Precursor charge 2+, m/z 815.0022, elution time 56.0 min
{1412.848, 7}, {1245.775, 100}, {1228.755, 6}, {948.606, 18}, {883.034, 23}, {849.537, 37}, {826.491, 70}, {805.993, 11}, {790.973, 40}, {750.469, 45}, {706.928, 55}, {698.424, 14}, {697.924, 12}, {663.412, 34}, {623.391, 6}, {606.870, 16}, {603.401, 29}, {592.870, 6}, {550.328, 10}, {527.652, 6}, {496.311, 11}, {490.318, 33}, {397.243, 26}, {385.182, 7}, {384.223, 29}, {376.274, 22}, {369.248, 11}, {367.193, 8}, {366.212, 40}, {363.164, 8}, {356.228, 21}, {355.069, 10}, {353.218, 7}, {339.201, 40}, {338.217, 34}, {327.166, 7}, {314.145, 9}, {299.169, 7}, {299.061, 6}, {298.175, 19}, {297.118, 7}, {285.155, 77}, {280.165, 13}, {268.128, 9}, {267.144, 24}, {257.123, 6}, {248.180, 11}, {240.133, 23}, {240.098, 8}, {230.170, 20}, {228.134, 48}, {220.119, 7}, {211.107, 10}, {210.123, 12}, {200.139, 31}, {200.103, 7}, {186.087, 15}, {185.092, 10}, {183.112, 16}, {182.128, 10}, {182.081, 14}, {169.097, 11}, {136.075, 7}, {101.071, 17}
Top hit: QVGVPSLVVFLNK[TMT6plex] (99%)
PTMs: a TMT 6/10/11-plex tag on K13 | Mass error: +2.1 ppm | Matched intensity: 56% | Backbone bonds with an ion: 9 of 12 | From protein: Elongation factor Tu (tuf, A0ABX6NCX7) | Organism: Oceanidesulfovibrio marinus | Measured neutral mass: 1627.990 Da
Peak labels:
{1412.848, 7} (unassigned), {1245.775, 100} (y9), {1228.755, 6} (y9-NH3), {948.606, 18} (y6), {883.034, 23} (unassigned), {849.537, 37} (y5), {826.491, 70} (unassigned), {805.993, 11} (p-H2O^2), {790.973, 40} (unassigned), {750.469, 45} (y4), {706.928, 55} (unassigned), {698.424, 14} (unassigned), {697.924, 12} (unassigned), {663.412, 34} (unassigned), {623.391, 6} (y9^2), {606.870, 16} (unassigned), {603.401, 29} (y3), {592.870, 6} (unassigned), {550.328, 10} (unassigned), {527.652, 6} (unassigned), {496.311, 11} (int PSLVV), {490.318, 33} (y2), {397.243, 26} (int VPSL), {385.182, 7} (unassigned), {384.223, 29} (b4), {376.274, 22} (y1), {369.248, 11} (unassigned), {367.193, 8} (b4-NH3), {366.212, 40} (b4-H2O), {363.164, 8} (unassigned), {356.228, 21} (a4), {355.069, 10} (unassigned), {353.218, 7} (int VGVP), {339.201, 40} (unassigned), {338.217, 34} (unassigned), {327.166, 7} (unassigned), {314.145, 9} (unassigned), {299.169, 7} (unassigned), {299.061, 6} (unassigned), {298.175, 19} (int PSL), {297.118, 7} (unassigned), {285.155, 77} (b3), {280.165, 13} (int PSL-H2O), {268.128, 9} (b3-NH3), {267.144, 24} (b3-H2O), {257.123, 6} (unassigned), {248.180, 11} (unassigned), {240.133, 23} (unassigned), {240.098, 8} (unassigned), {230.170, 20} (tag ion), {228.134, 48} (b2), {220.119, 7} (unassigned), {211.107, 10} (b2-NH3), {210.123, 12} (b2-H2O), {200.139, 31} (a2), {200.103, 7} (unassigned), {186.087, 15} (unassigned), {185.092, 10} (int PS), {183.112, 16} (unassigned), {182.128, 10} (unassigned), {182.081, 14} (unassigned), {169.097, 11} (unassigned), {136.075, 7} (unassigned), {101.071, 17} (a1)

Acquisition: Organism: Oceanidesulfovibrio marinus. Conditions of this sample: run type: fraction series; strain: CS1; material: cells. Protease for the digest: trypsin. The measurements used Q Exactive Plus as the mass spectrometer and HCD for fragmentation.